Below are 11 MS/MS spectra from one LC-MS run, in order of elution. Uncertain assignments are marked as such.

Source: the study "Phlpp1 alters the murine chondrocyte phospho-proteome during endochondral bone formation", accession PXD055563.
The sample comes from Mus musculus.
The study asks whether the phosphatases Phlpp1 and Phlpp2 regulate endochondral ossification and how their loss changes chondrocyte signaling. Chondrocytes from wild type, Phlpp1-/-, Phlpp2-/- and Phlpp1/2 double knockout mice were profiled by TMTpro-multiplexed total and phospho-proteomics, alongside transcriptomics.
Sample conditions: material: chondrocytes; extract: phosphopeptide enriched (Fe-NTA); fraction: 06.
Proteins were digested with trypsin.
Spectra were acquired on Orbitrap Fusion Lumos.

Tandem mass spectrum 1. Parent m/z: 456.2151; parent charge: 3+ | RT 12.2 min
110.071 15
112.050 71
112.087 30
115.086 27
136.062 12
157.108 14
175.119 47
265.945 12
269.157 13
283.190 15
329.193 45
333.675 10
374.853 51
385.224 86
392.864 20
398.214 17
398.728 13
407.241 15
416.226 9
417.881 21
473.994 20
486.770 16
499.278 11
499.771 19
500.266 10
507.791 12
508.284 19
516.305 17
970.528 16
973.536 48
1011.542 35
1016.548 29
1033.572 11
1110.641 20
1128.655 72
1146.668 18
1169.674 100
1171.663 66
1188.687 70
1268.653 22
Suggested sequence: (+304.21)-S(+79.97)RSRS(+79.97)PGR
Confidence: 0.35
Close rivals: (+304.21)-S(+79.97)RS(+79.97)RSPGR [0.15]; (+304.21)-SRS(+79.97)RS(+79.97)PGR [0.10]
Matched peaks, taking the likeliest candidate: immonium R-NH3 at 112.087, y1-H2O at 157.108, y1 at 175.119, y3 at 329.193, y4-H3PO4 at 398.214

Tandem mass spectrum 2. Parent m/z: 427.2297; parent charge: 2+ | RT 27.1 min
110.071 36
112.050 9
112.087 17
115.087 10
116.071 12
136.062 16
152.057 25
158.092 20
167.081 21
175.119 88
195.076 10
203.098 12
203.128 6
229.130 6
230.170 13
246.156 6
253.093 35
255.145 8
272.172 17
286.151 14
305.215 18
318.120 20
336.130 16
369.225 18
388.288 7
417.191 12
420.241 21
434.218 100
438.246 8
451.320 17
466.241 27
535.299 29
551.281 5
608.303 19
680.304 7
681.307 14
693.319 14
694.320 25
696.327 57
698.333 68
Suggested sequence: (+42.01)-SPPINQR
Confidence: 0.35
Matched peaks: immonium R-NH3 at 112.087, y1-NH3 at 158.092, y1 at 175.119, y2-NH3 at 286.151, b5 at 551.281

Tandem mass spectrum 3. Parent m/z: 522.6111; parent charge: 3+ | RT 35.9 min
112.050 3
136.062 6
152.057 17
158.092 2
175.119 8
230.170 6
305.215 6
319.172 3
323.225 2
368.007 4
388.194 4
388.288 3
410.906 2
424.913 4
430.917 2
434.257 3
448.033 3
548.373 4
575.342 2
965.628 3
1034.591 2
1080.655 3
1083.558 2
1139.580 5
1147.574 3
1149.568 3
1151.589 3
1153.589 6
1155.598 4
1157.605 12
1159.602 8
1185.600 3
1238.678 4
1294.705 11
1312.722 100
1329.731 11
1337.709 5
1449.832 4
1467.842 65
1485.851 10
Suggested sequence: (+304.21)-EVK(+304.21)DS(+79.97)SGR
Confidence: 0.80
Matched peaks: y1-NH3 at 158.092, y1 at 175.119, tag ion at 305.215, y3 at 319.172, y4-H3PO4 at 388.194, b1 at 434.257, b5-H3PO4++ at 575.342, b3 at 965.628, y7-H3PO4 at 1034.591, b4 at 1080.655

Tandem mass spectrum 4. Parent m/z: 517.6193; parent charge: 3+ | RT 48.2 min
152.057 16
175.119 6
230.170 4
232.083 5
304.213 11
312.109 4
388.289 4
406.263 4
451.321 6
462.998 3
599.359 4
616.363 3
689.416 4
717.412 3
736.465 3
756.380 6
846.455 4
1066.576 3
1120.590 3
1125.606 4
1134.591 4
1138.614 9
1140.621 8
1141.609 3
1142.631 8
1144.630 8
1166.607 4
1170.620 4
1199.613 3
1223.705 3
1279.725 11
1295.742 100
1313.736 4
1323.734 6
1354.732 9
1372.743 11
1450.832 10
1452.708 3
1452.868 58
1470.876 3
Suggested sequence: (+304.21)-TLS(+79.97)EEK(+304.21)R
Confidence: 0.70
Matched peaks: y1 at 175.119, y2++ at 304.213, b1 at 406.263, b4-H3PO4 at 717.412, y3 at 736.465, b5-H3PO4 at 846.455

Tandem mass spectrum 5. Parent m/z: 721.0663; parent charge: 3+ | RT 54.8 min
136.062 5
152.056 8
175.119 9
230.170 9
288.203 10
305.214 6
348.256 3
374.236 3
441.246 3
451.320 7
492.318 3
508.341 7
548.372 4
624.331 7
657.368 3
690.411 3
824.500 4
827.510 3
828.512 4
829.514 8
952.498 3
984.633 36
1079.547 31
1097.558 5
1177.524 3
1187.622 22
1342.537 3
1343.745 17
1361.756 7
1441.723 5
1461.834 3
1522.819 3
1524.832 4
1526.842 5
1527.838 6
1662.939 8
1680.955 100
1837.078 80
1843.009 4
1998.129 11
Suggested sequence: no reliable match

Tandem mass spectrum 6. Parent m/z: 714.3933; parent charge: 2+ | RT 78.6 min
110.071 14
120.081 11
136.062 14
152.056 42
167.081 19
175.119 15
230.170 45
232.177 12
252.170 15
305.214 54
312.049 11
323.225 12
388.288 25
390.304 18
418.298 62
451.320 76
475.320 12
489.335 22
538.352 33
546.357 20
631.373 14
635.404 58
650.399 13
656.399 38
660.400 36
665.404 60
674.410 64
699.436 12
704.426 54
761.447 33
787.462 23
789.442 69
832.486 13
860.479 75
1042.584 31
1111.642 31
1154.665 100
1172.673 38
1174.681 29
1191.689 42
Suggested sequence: (+304.21)-LGS(+79.97)SFTK(+304.21)
Confidence: 0.20
Close rivals: (+304.21)-LGSS(+79.97)FTK(+304.21) [0.15]
Matched peaks, taking the likeliest candidate: immonium F at 120.081, tag ion at 305.214, a1 at 390.304, b1 at 418.298, y1 at 451.320, b2 at 475.320, b4-H3PO4 at 631.373, parent-H3PO4++ at 665.404, y3 at 699.436

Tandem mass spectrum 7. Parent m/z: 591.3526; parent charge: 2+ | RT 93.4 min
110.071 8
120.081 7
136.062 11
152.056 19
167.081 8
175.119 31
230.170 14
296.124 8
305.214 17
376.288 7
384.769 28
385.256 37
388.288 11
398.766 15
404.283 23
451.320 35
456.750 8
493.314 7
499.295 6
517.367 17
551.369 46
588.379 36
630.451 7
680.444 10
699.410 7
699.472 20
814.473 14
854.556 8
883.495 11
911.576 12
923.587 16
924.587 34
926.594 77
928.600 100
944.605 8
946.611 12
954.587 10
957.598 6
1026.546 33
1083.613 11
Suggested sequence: (+304.21)-VLLS(+79.97)PIR
Confidence: 0.55
Matched peaks: y1 at 175.119, tag ion at 305.214, a1 at 376.288, y3 at 385.256, b1 at 404.283, b2 at 517.367, b3 at 630.451, y6-H3PO4 at 680.444, b4-H3PO4 at 699.472

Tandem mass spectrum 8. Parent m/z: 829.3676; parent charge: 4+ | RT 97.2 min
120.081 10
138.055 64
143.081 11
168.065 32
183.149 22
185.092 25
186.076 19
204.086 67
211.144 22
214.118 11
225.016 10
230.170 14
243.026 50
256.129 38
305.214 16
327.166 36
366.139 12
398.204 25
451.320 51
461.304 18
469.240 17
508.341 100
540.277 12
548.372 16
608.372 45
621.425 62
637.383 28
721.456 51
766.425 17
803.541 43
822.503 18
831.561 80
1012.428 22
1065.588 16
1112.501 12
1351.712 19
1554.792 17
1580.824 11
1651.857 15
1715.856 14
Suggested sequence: unknown

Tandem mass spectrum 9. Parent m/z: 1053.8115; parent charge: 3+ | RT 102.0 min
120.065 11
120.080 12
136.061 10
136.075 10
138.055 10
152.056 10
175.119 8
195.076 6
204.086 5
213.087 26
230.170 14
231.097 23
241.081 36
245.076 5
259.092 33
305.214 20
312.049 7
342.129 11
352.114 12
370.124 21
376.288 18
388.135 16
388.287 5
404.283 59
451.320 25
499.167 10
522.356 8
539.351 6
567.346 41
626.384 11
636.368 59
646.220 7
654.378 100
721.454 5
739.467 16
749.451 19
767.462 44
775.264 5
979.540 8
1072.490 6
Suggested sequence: no peptide assigned

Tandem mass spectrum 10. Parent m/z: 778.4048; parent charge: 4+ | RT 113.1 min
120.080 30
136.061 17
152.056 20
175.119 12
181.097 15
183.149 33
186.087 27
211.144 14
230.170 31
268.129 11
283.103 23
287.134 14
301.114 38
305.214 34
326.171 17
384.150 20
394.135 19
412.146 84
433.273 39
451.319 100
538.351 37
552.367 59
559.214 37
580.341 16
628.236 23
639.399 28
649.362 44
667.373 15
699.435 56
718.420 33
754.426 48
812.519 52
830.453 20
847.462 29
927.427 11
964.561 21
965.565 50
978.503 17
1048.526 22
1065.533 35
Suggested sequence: (+304.21)-QFS(+79.97)PTMSPTLSSITQGVPLDTSK(+304.21)
Confidence: 0.70
Close rivals: (+304.21)-QFSPTMS(+79.97)PTLSSITQGVPLDTSK(+304.21) [0.15]; (+304.21)-QFSPT(+79.97)MSPTLSSITQGVPLDTSK(+304.21) [0.10]
Matched peaks, taking the likeliest candidate: immonium F at 120.080, TQG internal at 287.134, tag ion at 305.214, PLD internal at 326.171, b1 at 433.273, y1 at 451.319, y2 at 538.351, b2 at 580.341, y3 at 639.399, b3-H3PO4 at 649.362, y4 at 754.426, b5-H3PO4 at 847.462, b5-H2O at 927.427, y6 at 964.561, b6-H3PO4 at 978.503, b7-H3PO4 at 1065.533

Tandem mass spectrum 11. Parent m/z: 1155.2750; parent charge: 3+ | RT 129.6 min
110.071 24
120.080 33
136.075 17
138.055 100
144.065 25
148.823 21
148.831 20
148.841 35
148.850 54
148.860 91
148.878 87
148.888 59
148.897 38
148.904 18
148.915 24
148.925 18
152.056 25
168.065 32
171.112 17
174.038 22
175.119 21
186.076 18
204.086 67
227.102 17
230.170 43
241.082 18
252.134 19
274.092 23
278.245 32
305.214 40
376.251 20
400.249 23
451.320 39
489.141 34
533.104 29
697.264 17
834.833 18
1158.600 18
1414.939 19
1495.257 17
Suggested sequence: not identified